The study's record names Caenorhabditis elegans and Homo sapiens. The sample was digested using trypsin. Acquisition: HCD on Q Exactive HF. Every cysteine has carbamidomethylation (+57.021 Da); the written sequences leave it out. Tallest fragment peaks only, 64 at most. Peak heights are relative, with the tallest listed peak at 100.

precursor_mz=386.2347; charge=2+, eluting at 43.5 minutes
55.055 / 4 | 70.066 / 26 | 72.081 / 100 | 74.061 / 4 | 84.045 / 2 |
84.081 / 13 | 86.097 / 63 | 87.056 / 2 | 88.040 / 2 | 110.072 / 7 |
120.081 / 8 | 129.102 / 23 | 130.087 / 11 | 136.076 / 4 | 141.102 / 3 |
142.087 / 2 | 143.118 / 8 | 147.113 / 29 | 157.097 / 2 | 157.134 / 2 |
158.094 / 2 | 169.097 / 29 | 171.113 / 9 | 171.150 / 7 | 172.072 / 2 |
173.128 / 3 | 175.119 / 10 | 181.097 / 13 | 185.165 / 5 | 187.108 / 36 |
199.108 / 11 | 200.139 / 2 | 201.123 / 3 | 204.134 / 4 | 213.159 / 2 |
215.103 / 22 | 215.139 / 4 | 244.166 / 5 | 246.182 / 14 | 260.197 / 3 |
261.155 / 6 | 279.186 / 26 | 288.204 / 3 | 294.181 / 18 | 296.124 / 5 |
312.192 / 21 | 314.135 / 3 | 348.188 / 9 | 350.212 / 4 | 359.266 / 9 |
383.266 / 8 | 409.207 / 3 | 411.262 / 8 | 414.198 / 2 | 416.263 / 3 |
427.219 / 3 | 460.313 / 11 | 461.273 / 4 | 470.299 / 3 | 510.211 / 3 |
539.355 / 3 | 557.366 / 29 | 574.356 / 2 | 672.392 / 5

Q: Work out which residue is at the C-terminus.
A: That is lysine (K).

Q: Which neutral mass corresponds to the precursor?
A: Subtract 1.00728 from the m/z and multiply the result by 2: 770.455 Da.

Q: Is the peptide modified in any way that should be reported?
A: No.

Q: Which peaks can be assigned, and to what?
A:
147.113: y1
246.182: y2
359.266: y3
460.313: y4
557.366: y5
279.186: y5^2
672.392: y6
215.103: b2
129.102: y1-H2O
130.087: y1-NH3
539.355: y5-H2O
187.108: a2
171.113: internal-PT-CO
181.097: internal-PT-H2O
185.165: internal-LV-CO
199.108: internal-PT
213.159: internal-LV
215.139: internal-TL
294.181: internal-PTL-H2O
296.124: internal-DPT-H2O
312.192: internal-PTL
314.135: internal-DPT
411.262: internal-PTLV
427.219: internal-DPTL
70.066: immonium P
72.081: immonium V
74.061: immonium T
84.081: immonium K-NH3
86.097: immonium L/I
88.040: immonium D

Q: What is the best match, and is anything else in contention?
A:
1. VDPTLVK (firm)

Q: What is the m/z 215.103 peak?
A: The peak at m/z 215.103 is b2: the first 2 residues (VD), charge 1+.

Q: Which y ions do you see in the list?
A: y1, y2, y3, y4, y5 and y6.

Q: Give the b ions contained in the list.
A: b2.

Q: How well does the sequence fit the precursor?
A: The calculated m/z comes out at 386.2342, for an error of +1.3 ppm.